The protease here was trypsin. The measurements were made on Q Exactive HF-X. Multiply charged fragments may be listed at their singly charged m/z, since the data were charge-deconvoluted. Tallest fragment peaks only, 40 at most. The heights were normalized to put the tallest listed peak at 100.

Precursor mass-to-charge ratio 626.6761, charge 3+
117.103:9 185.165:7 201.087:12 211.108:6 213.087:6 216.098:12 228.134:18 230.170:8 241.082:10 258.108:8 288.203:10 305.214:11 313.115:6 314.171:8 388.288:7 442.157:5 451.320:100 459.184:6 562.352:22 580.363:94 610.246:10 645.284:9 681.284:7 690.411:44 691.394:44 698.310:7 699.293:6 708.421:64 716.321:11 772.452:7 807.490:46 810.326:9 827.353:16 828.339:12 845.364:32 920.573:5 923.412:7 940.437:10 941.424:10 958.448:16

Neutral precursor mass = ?
Applying (m/z − 1.00728) × 3 yields 1877.006 Da.

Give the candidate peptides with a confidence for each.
{"TNGGESVAELIVQEK(+304.21)": "99%"}

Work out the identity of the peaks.
201.087,int. AE
216.098,b2
228.134,int. VQ
258.108,int. QE
305.214,intact tag
313.115,b4-NH3
314.171,int. AEL
442.157,b5-NH3
451.320,y1
459.184,b5
562.352,y2-H2O
580.363,y2
645.284,b7
690.411,y3-H2O
691.394,y3-NH3
698.310,b8-H2O
699.293,b8-NH3
708.421,y3
716.321,b8
807.490,y4
827.353,b9-H2O
828.339,b9-NH3
845.364,b9
920.573,y5
940.437,b10-H2O
941.424,b10-NH3
958.448,b10

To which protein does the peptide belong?
Myosin-binding protein C, cardiac-type-like (LOC103067958, A0A9F2R9T7), residues 537 to 551.